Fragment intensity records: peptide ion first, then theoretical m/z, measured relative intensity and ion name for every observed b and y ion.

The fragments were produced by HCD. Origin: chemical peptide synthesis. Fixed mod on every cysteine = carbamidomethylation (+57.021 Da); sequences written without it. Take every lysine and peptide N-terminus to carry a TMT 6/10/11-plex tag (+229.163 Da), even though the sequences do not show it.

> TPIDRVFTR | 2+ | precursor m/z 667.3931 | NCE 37
175.1190 / 789 <y1>
276.1666 / 70 <y2>
331.2179 / 939 <b1>
339.7059 / 140 <y5²⁺>
406.7450 / 130 <b5²⁺>
423.2350 / 80 <y3>
502.2878 / 330 <y8²⁺>
522.3035 / 480 <y4>
529.8134 / 90 <b7²⁺>
541.3547 / 170 <b3>
580.3373 / 210 <b8²⁺>
656.3817 / 999 <b4>
678.4045 / 669 <y5>
812.4828 / 70 <b5>
1003.5684 / 310 <y8>
1058.6196 / 50 <b7>

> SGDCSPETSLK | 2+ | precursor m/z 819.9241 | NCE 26
317.2022 / 110 <b1>
374.2237 / 50 <b2>
376.2757 / 380 <y1>
489.2506 / 999 <b3>
489.3598 / 90 <y2>
576.3918 / 110 <y3>
649.2813 / 130 <b4>
677.4395 / 170 <y4>
736.3133 / 330 <b5>
903.5349 / 310 <y6>
962.4087 / 190 <b7>
990.5669 / 120 <y7>
1063.4563 / 70 <b8>
1150.5975 / 599 <y8>
1263.5724 / 120 <b10>
1265.6245 / 60 <y9>
1322.6460 / 90 <y10>

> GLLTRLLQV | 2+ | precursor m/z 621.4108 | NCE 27
118.0863 / 20 <y1>
246.1448 / 250 <y2>
287.1917 / 110 <b1>
359.2289 / 40 <y3>
385.7579 / 200 <b5²⁺>
400.2757 / 200 <b2>
442.3000 / 100 <b6²⁺>
498.8420 / 230 <b7²⁺>
513.3598 / 160 <b3>
562.8713 / 999 <b8²⁺>
614.4075 / 150 <b4>
729.4617 / 60 <y6>
770.5086 / 30 <b5>
842.5458 / 70 <y7>
955.6299 / 40 <y8>
996.6767 / 40 <b7>

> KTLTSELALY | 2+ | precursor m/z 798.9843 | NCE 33
182.0812 / 20 <y1>
295.1652 / 50 <y2>
495.3234 / 30 <b5²⁺>
559.8447 / 440 <b6²⁺>
587.4281 / 10 <b1>
616.3867 / 629 <b7²⁺>
651.9053 / 999 <b8²⁺>
708.4473 / 170 <b9²⁺>
902.6075 / 10 <b4>
1118.6821 / 40 <b6>
1231.7662 / 30 <b7>
1302.8033 / 40 <b8>

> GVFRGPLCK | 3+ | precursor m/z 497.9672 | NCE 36
268.6568 / 70 <y2²⁺>
287.1917 / 80 <b1>
325.1989 / 20 <y3²⁺>
345.2184 / 370 <b4²⁺>
373.7292 / 250 <b5²⁺>
376.2757 / 410 <y1>
386.2601 / 330 <b2>
402.2360 / 60 <y5²⁺>
422.2556 / 10 <b6²⁺>
478.7976 / 60 <b7²⁺>
480.2865 / 30 <y6²⁺>
533.3285 / 230 <b3>
536.3064 / 999 <y2>
553.8207 / 80 <y7²⁺>
558.8129 / 50 <b8²⁺>
603.3549 / 70 <y8²⁺>
649.3904 / 310 <y3>
689.4296 / 30 <b4>
746.4432 / 220 <y4>
803.4647 / 380 <y5>
956.5879 / 20 <b7>
1116.6185 / 10 <b8>

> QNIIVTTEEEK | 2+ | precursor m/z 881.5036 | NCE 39
358.2288 / 569 <b1>
376.2757 / 470 <y1>
472.2717 / 999 <b2>
505.3183 / 300 <y2>
585.3558 / 859 <b3>
634.3609 / 220 <y3>
698.4398 / 769 <b4>
763.4035 / 130 <y4>
797.5082 / 310 <b5>
864.4512 / 180 <y5>
898.5559 / 100 <b6>
965.4989 / 280 <y6>
999.6036 / 30 <b7>
1064.5673 / 200 <y7>
1177.6514 / 130 <y8>

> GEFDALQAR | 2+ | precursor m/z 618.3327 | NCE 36
175.1190 / 460 <y1>
246.1561 / 80 <y2>
287.1917 / 80 <b1>
374.2146 / 50 <y3>
416.2343 / 170 <b2>
487.2987 / 50 <y4>
558.3358 / 909 <y5>
563.3027 / 80 <b3>
673.3628 / 80 <y6>
678.3297 / 999 <b4>
749.3668 / 799 <b5>
820.4312 / 150 <y7>
862.4508 / 420 <b6>
949.4738 / 60 <y8>
990.5094 / 170 <b7>

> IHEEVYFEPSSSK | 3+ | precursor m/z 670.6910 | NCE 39
240.6602 / 60 <b2²⁺>
305.1815 / 200 <b3²⁺>
343.2543 / 110 <b1>
367.7159 / 120 <y5²⁺>
369.7028 / 999 <b4²⁺>
376.2757 / 140 <y1>
419.2370 / 509 <b5²⁺>
463.3078 / 160 <y2>
480.3132 / 150 <b2>
500.7687 / 50 <b6²⁺>
550.3398 / 200 <y3>
587.3031 / 30 <y8²⁺>
609.3558 / 90 <b3>
637.3718 / 220 <y4>
734.4246 / 390 <y5>
738.3984 / 250 <b4>
837.4668 / 150 <b5>
863.4672 / 30 <y6>
1000.5301 / 70 <b6>
1010.5356 / 10 <y7>
1147.5985 / 10 <b7>

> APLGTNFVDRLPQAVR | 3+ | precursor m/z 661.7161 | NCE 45
175.1190 / 999 <y1>
274.1874 / 70 <y2>
285.6715 / 40 <y5²⁺>
301.2073 / 939 <b1>
345.2245 / 100 <y3>
398.2601 / 130 <b2>
420.2641 / 280 <y7²⁺>
473.2831 / 80 <y4>
477.7776 / 20 <y8²⁺>
511.3441 / 310 <b3>
527.3118 / 20 <y9²⁺>
568.3656 / 360 <b4>
570.3358 / 699 <y5>
600.8460 / 20 <y10²⁺>
650.8642 / 140 <b10²⁺>
657.8675 / 20 <y11²⁺>
669.4133 / 220 <b5>
683.4199 / 320 <y6>
707.4062 / 30 <b11²⁺>
708.3913 / 20 <y12²⁺>
736.9020 / 50 <y13²⁺>
755.9326 / 10 <b12²⁺>
783.4562 / 400 <b6>
793.4441 / 40 <y14²⁺>
819.9619 / 80 <b13²⁺>
839.5210 / 70 <y7>
841.9705 / 150 <y15²⁺>
855.4805 / 20 <b14²⁺>
905.0146 / 10 <b15²⁺>
930.5247 / 90 <b7>
1029.5930 / 20 <b8>
1144.6200 / 60 <b9>

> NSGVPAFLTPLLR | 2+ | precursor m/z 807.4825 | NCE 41
175.1190 / 589 <y1>
288.2030 / 70 <y2>
344.2131 / 330 <b1>
431.2452 / 260 <b2>
488.2666 / 999 <b3>
498.3398 / 280 <y4>
587.3350 / 939 <b4>
599.3875 / 80 <y5>
684.3878 / 50 <b5>
712.4716 / 70 <y6>
755.4249 / 440 <b6>
859.5400 / 60 <y7>
902.4933 / 300 <b7>
930.5771 / 50 <y8>
1015.5774 / 100 <b8>
1027.6299 / 579 <y9>
1116.6251 / 60 <b9>
1126.6982 / 40 <y10>
1183.7197 / 90 <y11>
1270.7518 / 110 <y12>